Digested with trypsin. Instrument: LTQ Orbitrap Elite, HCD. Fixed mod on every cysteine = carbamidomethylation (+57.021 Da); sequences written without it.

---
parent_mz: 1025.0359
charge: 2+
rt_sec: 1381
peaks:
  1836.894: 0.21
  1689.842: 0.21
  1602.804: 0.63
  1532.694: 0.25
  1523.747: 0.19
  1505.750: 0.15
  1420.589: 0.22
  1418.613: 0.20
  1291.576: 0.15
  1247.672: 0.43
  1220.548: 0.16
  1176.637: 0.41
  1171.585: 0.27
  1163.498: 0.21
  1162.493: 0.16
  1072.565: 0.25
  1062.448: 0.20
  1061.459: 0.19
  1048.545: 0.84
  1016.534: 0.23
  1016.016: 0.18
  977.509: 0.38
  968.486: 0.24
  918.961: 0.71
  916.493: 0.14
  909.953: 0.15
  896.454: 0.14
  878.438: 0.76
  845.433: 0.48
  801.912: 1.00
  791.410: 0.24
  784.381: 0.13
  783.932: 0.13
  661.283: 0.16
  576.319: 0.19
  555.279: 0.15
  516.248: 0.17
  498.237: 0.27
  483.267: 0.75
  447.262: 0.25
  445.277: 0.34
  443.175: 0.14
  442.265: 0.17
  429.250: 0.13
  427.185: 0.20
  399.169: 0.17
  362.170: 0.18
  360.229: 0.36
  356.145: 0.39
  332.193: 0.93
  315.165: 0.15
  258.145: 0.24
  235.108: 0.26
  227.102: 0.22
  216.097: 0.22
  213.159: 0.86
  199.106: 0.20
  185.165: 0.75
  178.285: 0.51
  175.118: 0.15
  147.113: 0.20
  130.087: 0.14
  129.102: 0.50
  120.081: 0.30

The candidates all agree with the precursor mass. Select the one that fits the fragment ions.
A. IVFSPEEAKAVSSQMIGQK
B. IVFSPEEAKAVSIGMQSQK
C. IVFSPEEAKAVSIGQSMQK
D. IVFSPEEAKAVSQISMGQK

(A)

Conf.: 99%
Peak identities: immonium F = 120.081, y1-H2O = 129.102, y1-NH3 = 130.087, y1 = 147.113, a2 = 185.165, b2 = 213.159, int(SQ) = 216.097, int(PE) = 227.102, int(FS) = 235.108, y2-NH3 = 258.145, y3-NH3 = 315.165, y3 = 332.193, int(PEE) = 356.145, b3 = 360.229, int(PEEA) = 427.185, b4-H2O = 429.250, int(SPEE) = 443.175, y4 = 445.277, b4 = 447.262, int(PEEAK) = 555.279, y5 = 576.319, b7-H2O = 784.381, y7 = 791.410, y15++ = 801.912, y16++ = 845.433, y8 = 878.438, y17-H2O++ = 909.953, y17++ = 918.961, y18++ = 968.486, y9 = 977.509, precursor-NH3++ = 1016.534, y10 = 1048.545, b10 = 1072.565, y11 = 1176.637, y12 = 1247.672, y14 = 1505.750, y15 = 1602.804, y16 = 1689.842, y17 = 1836.894
Likely interfering peptide: TPMSVLQQTGGSMMDGPGPR [z=2] - y1 = 175.118, b2 = 199.106, y5 = 483.267, b5 = 516.248, y12 = 1162.493, y14 = 1418.613